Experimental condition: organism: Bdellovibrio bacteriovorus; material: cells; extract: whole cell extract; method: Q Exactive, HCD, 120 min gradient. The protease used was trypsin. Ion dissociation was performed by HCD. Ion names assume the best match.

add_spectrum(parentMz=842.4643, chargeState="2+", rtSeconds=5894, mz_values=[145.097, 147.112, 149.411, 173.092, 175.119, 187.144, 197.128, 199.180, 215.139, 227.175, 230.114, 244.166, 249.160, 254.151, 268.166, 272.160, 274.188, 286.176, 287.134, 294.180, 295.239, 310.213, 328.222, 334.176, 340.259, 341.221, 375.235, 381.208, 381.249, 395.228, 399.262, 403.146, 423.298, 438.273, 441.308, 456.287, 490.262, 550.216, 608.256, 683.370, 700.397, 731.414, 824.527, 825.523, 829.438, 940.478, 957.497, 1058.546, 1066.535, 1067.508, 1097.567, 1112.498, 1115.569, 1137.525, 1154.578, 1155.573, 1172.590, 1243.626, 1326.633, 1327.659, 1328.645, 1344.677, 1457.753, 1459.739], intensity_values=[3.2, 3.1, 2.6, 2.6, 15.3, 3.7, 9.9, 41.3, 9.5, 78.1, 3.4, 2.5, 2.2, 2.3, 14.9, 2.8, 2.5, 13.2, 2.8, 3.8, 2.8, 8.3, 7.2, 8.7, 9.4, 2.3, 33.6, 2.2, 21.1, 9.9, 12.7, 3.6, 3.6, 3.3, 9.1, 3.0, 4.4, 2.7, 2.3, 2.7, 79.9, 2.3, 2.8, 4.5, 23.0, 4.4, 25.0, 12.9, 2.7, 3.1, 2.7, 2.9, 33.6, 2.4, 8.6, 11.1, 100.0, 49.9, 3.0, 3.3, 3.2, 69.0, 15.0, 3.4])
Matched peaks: [(175.119, "y1 +R"), (274.188, "y2 +V"), (375.235, "y3 +T"), (490.262, "y4 +D"), (700.397, "y6 +PI"), (829.438, "y7 +E"), (957.497, "y8 +Q"), (1058.546, "y9 +T"), (1115.569, "y10 +G"), (1172.590, "y11 +G"), (1243.626, "y12 +A"), (1344.677, "y13 +T"), (1457.753, "y14 +I"), (227.175, "b2 +IL"), (340.259, "b3 +I"), (441.308, "b4 +T"), (683.370, "y6-NH3"), (940.478, "y8-NH3"), (1097.567, "y10-H2O"), (1154.578, "y11-H2O"), (1155.573, "y11-NH3"), (1327.659, "y13-NH3"), (423.298, "b4-H2O"), (199.180, "a2"), (145.097, "int(TA-CO)"), (173.092, "int(TA)"), (187.144, "int(IT-CO)"), (197.128, "int(IT-H2O)"), (215.139, "int(IT)"), (230.114, "int(TQ)"), (268.166, "int(ITA-H2O)"), (286.176, "int(ITA)"), (287.134, "int(GTQ)"), (310.213, "int(LIT-H2O)"), (328.222, "int(LIT)"), (399.262, "int(LITA)")]
Interpretation: ILITAGGTQEPIDTVR (0.99)
Formula: C73H126N20O25; Backbone bonds with an ion: 13 of 15; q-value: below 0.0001; Protein match: Coenzyme A biosynthesis bifunctional protein CoaBC (coaBC, A0A1Z3N4G5); Position in protein: 202-217; Taxon: Bdellovibrio bacteriovorus; Observed mass: 1682.914 Da; Order not fixed by the main ion series: P11-I12